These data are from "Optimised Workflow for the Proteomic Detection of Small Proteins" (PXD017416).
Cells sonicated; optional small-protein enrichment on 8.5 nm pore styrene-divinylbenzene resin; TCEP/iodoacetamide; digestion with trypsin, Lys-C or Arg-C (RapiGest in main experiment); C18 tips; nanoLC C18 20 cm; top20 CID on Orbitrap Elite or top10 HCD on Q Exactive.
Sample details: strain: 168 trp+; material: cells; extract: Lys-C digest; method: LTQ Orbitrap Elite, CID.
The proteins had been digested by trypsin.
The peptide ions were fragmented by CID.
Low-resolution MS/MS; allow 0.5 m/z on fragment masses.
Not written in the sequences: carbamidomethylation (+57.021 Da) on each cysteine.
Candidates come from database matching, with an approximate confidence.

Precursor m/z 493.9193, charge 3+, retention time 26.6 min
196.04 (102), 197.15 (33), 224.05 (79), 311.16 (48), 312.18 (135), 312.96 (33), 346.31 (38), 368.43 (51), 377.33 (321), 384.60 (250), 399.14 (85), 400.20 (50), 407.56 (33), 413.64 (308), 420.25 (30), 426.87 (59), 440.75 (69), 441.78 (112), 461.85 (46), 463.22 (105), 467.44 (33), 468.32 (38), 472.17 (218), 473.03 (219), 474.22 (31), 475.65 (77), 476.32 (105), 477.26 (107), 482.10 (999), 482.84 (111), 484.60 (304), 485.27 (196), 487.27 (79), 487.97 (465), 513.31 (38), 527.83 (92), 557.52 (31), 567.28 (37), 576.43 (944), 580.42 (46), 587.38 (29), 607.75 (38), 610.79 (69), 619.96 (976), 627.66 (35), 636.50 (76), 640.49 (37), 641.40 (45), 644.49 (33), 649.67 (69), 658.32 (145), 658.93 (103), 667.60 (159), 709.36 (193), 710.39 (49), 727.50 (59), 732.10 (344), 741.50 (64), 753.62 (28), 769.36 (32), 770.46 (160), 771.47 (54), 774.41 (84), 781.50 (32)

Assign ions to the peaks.
b3-H2O 311.16, b3-NH3 312.18, y6++ 377.33, y10+++ 384.60, y11+++ 413.64, y7++ 441.78, y8++ 477.26, precursor-H2O+++ 487.97, y9++ 527.83, y10++ 576.43, y11++ 619.96, b12-H2O++ 658.32, b12++ or y12-H2O++ 667.60, b7-H2O 709.36, b7 727.50

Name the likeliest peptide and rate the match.
QLSPTAEERYGTK 99%

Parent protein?
Dihydrolipoyllysine-residue acetyltransferase component of acetoin cleaving system (acoC, O31550), residues 214 to 226.

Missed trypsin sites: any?
The missed-cleavage count is 1, with no cut after R9.

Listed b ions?
b7.

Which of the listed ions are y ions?
y6, y7, y8, y9, y10 and y11.